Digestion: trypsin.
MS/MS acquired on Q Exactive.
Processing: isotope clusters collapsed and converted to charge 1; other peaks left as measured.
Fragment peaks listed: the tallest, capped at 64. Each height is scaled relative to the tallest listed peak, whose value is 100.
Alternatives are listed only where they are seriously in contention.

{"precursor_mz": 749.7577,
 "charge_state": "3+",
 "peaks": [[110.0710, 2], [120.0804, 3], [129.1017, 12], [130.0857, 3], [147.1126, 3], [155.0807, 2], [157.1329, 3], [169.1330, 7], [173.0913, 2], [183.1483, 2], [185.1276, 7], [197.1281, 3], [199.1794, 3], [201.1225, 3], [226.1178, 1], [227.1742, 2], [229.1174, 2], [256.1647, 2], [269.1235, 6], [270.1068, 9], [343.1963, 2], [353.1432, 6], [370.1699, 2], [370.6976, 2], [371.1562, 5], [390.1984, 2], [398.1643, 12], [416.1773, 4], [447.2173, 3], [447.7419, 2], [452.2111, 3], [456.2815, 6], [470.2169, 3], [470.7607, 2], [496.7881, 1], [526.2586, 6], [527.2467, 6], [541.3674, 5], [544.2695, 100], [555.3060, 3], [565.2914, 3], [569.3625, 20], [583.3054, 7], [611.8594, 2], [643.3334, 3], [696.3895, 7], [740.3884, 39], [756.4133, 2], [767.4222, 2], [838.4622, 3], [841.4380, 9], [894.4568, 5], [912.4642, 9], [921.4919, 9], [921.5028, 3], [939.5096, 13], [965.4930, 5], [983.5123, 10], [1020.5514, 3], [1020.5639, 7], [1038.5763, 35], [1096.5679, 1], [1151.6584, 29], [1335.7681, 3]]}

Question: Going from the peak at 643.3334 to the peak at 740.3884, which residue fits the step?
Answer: That is a gap of 97.0550, so it matches proline (P) (residue mass 97.0528).

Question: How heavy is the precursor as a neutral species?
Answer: By the relation M = (m/z − 1.00728) × 3, M is 2246.251 Da.

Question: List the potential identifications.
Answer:
#1 KVDILPGDTVIIAATPVPGNEK (99%)

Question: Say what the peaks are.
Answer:
| m/z | ion |
|---|---|
| 544.2695 | y5 |
| 740.3884 | y7 |
| 1038.5763 | b10 |
| 1151.6584 | b11 |
| 569.3625 | b5 |
| 939.5096 | b9 |
| 129.1017 | y1-H2O |
| 398.1643 | int(PGNE) |
| 983.5123 | y10 |
| 841.4380 | y8 |
| 912.4642 | y9 |
| 270.1068 | int(PGD) |
| 169.1330 | int(PV-CO) |
| 583.3054 | int(PGDTVI) |
| 1020.5639 | b10-H2O |
| 696.3895 | y14-H2O^2 |
| 185.1276 | int(IA) |
| 269.1235 | int(PGN) |
| 526.2586 | y5-H2O |
| 527.2467 | y5-NH3 |
| 456.2815 | b4 |
| 541.3674 | a5 |
| 371.1562 | int(PGDT) |
| 894.4568 | y9-H2O |
| 965.4930 | y10-H2O |
| 199.1794 | int(IL-CO) |
| 447.2173 | y4 |
| 157.1329 | int(IA-CO) |
| 921.5028 | b9-H2O |
| 838.4622 | b8 |
| 197.1281 | int(PV) |
| 130.0857 | y1-NH3 |
| 147.1126 | y1 |
| 201.1225 | int(TV) |
| 1335.7681 | b13 |
| 643.3334 | y6 |
| 370.6976 | y7^2 |
| 155.0807 | int(PG) |
| 390.1984 | y3 |
| 227.1742 | int(IL) |
| 173.0913 | int(AT) |
| 343.1963 | b3 |
| 229.1174 | int(DI) |
| 256.1647 | int(IAA) |